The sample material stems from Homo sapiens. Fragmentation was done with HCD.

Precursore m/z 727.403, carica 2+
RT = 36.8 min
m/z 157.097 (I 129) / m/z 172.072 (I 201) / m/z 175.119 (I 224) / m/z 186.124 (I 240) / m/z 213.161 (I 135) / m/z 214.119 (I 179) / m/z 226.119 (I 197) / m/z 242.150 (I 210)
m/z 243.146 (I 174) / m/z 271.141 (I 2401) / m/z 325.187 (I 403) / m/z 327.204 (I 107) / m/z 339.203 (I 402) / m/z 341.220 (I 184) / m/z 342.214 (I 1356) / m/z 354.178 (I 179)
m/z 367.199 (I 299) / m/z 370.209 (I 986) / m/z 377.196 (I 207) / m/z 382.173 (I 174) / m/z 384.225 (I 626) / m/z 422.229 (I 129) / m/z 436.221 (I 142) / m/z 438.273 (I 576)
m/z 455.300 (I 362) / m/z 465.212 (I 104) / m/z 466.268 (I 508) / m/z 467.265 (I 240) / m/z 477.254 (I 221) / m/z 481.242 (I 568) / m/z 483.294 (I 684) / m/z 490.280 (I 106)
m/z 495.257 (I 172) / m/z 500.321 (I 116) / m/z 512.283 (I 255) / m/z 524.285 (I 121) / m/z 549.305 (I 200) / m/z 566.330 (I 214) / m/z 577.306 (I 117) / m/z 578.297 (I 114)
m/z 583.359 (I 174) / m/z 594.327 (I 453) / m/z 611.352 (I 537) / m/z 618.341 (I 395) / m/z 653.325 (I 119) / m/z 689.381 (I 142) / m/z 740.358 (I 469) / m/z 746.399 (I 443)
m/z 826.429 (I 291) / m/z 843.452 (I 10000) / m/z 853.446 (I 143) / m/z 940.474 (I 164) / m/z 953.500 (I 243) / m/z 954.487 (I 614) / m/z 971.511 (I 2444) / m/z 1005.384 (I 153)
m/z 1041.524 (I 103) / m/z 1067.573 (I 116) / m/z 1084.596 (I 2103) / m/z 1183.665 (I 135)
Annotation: 843.452 y9 | 971.511 y10 | 271.141 b3 | 1084.596 y11 | 342.214 a4 | 370.209 b4 | 483.294 b5 | 384.225 int GNVL | 954.487 y10-NH3 | 438.273 int VLQP | 611.352 b6 | 466.268 b5-NH3 | 594.327 b6-NH3 | 746.399 y8 | 339.203 int LQP | 618.341 y6 | 455.300 a5 | 826.429 y9-NH3 | 186.124 int NV-CO | 467.265 int PGAGAI | 175.119 y1 | 242.150 int LQ | 377.196 y3 | 172.072 int GN | 226.119 int QP | 341.220 int VLQ | 214.119 int NV | 354.178 int QPGA | 583.359 a6 | 243.146 a3 | 689.381 y7 | 213.161 int VL | 1183.665 y12 | 422.229 y9²⁺ | 157.097 b2 | 1067.573 y11-NH3 | 327.204 int NVL | 490.280 y4
Proposed sequence: VGNVLQPGAGAIMAR - 99%
Formula: C62H108N20O18S
Intensity explained: 86%
Backbone bonds with an ion: 11 of 14
Organism: Homo sapiens
Residues the ladder does not order: V1-G2, G10-A11, M13-A14